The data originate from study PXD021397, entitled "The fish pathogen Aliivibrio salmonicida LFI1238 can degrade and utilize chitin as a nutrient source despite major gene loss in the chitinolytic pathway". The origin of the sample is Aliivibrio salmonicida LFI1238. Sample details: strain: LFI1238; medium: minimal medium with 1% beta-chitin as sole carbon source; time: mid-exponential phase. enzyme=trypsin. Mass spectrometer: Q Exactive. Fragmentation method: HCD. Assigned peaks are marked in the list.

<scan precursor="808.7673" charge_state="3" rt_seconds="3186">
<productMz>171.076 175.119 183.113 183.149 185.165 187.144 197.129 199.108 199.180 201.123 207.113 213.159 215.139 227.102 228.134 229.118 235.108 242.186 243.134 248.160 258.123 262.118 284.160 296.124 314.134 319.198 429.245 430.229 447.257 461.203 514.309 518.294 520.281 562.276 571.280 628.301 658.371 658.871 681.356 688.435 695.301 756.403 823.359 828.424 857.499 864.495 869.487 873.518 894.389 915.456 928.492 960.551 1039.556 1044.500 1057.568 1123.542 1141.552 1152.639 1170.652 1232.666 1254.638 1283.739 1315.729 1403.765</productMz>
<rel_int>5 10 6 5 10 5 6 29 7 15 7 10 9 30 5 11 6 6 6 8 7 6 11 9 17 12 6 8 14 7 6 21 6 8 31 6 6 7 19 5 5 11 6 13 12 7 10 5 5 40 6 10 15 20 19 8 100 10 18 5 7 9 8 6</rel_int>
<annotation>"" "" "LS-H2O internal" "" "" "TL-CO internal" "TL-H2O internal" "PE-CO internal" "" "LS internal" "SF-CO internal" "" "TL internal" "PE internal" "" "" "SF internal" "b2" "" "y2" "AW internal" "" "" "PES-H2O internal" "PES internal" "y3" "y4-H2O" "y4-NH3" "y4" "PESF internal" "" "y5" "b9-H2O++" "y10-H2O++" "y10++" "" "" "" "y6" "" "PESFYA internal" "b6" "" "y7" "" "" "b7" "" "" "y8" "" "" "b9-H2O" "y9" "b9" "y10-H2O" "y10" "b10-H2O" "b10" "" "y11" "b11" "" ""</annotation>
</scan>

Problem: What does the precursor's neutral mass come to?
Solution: 2423.280 Da, obtained as 3 × (m/z − 1.00728).

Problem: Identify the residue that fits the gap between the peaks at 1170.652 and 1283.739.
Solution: Here the gap is 113.087, a match for leucine or isoleucine (L/I) with its residue mass of 113.084.

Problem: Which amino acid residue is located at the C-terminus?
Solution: Lysine, symbol K.

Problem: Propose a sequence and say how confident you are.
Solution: IKAWEQLSTLLPESFYAQATK
Match confidence: 99%
Close rivals: nothing close

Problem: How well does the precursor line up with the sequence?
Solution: The calculated m/z is 808.7652, so the error is +2.6 ppm.

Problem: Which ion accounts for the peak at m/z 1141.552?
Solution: Peak m/z 1141.552 -> y10: the last 10 residues (PESFYAQATK), charge 1+.

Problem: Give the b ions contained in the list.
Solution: b2, b6, b7, b9, b10 and b11.

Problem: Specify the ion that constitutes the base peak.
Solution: Identity of m/z 1141.552: y10 - the last 10 residues (PESFYAQATK), charge 1+.